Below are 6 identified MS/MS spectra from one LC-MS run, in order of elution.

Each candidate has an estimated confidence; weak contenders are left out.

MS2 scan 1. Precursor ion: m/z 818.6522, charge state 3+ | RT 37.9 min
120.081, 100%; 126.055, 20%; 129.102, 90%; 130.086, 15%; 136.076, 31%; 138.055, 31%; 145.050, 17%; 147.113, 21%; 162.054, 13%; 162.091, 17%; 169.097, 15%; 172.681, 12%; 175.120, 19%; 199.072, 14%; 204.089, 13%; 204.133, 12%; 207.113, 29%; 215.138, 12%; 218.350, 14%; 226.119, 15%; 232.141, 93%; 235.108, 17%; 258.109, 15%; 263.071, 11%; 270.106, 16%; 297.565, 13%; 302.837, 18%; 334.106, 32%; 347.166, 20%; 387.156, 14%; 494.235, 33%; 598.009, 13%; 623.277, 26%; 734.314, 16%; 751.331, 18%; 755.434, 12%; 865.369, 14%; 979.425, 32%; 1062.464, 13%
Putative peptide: FSSDTEADAAM[Oxidation]DAM[Oxidation]NNQEFDGR
Estimated confidence: probable
Chemical formula: C97H144N28O43S2
Labelled peaks: 120.081 is imm F; 175.120 is y1; 207.113 is a2; 232.141 is y2; 235.108 is b2; 258.109 is internal-QE; 263.071 is internal-M[Oxidation]D; 334.106 is internal-AM[Oxidation]D; 347.166 is y3; 494.235 is y4; 623.277 is y5; 734.314 is y6-17; 751.331 is y6; 865.369 is y7; 979.425 is y8; 1062.464 is y9-64

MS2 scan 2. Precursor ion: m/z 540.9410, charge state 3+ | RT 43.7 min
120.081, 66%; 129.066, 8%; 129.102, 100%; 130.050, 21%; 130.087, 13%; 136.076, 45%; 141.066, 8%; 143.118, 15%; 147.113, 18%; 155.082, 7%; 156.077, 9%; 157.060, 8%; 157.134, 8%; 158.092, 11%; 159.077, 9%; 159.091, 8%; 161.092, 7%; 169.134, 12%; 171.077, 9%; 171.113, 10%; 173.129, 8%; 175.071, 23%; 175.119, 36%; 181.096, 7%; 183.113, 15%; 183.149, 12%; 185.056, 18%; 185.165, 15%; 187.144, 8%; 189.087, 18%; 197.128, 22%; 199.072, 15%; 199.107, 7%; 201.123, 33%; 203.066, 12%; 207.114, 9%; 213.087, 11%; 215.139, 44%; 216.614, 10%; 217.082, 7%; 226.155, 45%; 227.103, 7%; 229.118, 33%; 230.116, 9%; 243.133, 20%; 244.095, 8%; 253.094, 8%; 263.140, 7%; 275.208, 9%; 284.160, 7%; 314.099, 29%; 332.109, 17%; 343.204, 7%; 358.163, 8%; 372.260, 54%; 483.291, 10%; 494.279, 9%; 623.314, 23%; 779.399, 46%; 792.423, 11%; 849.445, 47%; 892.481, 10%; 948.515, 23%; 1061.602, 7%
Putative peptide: DSEVEIVGGSFEPKK
Estimated confidence: secure
Chemical formula: C71H113N17O26
Labelled peaks: 120.081 is imm F; 129.102 is y1-18; 130.087 is y1-17; 147.113 is y1; 175.071 is a2; 185.056 is b2-18; 203.066 is b2; 275.208 is y2; 314.099 is b3-18; 332.109 is b3; 358.163 is internal-EVE; 372.260 is y3; 483.291 is y4-18; 792.423 is y7; 849.445 is y8; 948.515 is y9; 1061.602 is y10

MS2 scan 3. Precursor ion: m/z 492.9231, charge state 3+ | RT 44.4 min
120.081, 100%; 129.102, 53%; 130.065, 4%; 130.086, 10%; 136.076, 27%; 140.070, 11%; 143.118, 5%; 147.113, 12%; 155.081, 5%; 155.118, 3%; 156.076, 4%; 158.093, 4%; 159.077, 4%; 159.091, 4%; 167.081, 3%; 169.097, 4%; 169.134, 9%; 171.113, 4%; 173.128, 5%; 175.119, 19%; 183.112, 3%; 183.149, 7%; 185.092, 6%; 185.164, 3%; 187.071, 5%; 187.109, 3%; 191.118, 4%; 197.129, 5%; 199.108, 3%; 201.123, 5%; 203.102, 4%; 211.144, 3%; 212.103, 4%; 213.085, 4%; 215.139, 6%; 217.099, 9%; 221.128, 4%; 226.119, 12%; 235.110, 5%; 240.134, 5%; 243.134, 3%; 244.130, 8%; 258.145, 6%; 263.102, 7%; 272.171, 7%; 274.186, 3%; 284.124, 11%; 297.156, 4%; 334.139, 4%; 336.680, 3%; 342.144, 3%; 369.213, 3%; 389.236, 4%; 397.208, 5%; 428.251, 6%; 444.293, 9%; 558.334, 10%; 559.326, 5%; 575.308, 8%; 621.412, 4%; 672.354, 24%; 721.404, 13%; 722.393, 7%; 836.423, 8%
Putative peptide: ETFADKLPGEIEK
Estimated confidence: probable
Chemical formula: C66H105N15O23
Labelled peaks: 120.081 is imm F; 129.102 is y1-18; 130.086 is y1-17; 147.113 is y1; 203.102 is a2; 213.085 is b2-18; 258.145 is y2-18; 284.124 is internal-PGE; 334.139 is internal-FAD; 336.680 is y6(2+); 389.236 is y3; 397.208 is internal-LPGE; 428.251 is internal-ADKL; 575.308 is y5; 672.354 is y6

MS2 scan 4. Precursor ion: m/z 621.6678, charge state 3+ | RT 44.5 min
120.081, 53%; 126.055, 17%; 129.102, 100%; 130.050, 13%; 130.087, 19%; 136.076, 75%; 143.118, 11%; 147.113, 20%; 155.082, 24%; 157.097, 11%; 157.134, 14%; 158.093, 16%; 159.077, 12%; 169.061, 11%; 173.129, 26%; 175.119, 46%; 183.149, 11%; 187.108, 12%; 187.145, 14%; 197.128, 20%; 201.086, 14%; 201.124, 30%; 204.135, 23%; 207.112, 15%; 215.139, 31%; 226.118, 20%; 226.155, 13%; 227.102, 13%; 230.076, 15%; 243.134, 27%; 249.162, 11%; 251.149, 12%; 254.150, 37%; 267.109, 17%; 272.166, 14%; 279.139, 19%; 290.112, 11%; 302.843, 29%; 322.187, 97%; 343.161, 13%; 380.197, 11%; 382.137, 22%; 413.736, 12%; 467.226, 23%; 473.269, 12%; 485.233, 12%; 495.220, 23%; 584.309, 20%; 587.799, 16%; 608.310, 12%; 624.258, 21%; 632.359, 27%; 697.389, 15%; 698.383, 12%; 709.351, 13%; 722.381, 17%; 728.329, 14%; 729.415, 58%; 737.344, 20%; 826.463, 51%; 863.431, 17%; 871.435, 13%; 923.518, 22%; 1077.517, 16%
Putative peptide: VPTASQIENPPPPLSSTK
Estimated confidence: probable
Chemical formula: C82H135N21O28
Labelled peaks: 129.102 is y1-18; 130.087 is y1-17; 147.113 is y1; 197.128 is b2; 413.736 is y8(2+); 584.309 is b6; 632.359 is y6; 697.389 is b7; 729.415 is y7; 826.463 is y8; 923.518 is y9

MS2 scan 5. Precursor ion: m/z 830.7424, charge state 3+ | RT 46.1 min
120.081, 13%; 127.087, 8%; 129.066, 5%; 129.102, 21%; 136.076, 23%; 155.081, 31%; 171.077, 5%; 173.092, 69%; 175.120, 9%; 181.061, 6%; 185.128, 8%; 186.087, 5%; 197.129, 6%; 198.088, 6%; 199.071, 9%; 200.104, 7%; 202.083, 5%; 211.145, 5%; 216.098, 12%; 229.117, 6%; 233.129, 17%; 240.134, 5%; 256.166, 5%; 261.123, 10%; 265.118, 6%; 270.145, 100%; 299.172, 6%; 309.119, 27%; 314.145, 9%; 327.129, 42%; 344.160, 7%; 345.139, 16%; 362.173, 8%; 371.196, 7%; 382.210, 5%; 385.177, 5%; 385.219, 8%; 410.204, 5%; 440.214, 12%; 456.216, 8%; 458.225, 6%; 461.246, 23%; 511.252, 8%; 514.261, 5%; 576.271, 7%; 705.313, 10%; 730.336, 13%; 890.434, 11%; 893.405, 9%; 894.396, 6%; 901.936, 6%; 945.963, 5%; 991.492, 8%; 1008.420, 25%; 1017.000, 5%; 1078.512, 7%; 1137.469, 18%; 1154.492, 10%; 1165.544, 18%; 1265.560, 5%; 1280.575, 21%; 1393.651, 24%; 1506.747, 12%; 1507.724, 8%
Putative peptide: ESQLAAAQNALLDSSTGKEDQASR
Estimated confidence: secure
Chemical formula: C100H168N32O42
Labelled peaks: 175.120 is y1; 199.071 is b2-18; 256.166 is internal-LAA; 299.172 is internal-NAL; 314.145 is internal-AQN; 327.129 is b3-18; 344.160 is y6-18(2+); 345.139 is b3; 440.214 is b4-18; 458.225 is b4; 461.246 is y4; 511.252 is b5-18; 576.271 is y5; 705.313 is y6; 890.434 is y8; 901.936 is y17-17(2+); 945.963 is y18(2+); 991.492 is y9; 1017.000 is y20(2+); 1078.512 is y10; 1165.544 is y11; 1280.575 is y12; 1393.651 is y13; 1506.747 is y14

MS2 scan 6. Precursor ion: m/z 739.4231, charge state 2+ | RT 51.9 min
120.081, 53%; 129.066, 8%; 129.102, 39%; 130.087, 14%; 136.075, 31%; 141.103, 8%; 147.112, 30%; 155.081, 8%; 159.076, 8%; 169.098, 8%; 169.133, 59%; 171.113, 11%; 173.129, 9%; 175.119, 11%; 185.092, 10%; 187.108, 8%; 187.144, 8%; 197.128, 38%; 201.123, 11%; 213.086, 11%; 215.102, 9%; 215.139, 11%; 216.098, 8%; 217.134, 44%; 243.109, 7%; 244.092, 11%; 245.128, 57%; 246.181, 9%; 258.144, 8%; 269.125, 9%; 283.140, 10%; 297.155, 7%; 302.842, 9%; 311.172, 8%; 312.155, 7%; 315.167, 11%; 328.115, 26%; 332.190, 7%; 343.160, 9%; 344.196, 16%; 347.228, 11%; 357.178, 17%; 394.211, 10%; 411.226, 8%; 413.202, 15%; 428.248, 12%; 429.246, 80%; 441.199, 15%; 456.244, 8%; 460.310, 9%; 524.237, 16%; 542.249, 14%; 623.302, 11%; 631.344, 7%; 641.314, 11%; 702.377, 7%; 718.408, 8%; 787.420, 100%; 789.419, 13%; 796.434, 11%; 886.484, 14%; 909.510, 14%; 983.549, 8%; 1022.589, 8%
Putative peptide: LGADVILGGGPVPGQK
Estimated confidence: secure
Chemical formula: C66H112N18O20
Labelled peaks: 129.102 is y1-18; 130.087 is y1-17; 147.112 is y1; 171.113 is b2; 258.144 is y2-17; 315.167 is y3-17; 332.190 is y3; 357.178 is b4; 428.248 is a5; 429.246 is y4; 456.244 is b5; 796.434 is y9; 909.510 is y10; 1022.589 is y11

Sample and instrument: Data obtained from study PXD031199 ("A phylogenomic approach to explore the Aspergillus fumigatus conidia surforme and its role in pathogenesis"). The sample: material: conidial surface peptides (trypsin shaving); medium: potato dextrose agar. The digestion used trypsin. Instrument: Q Exactive HF.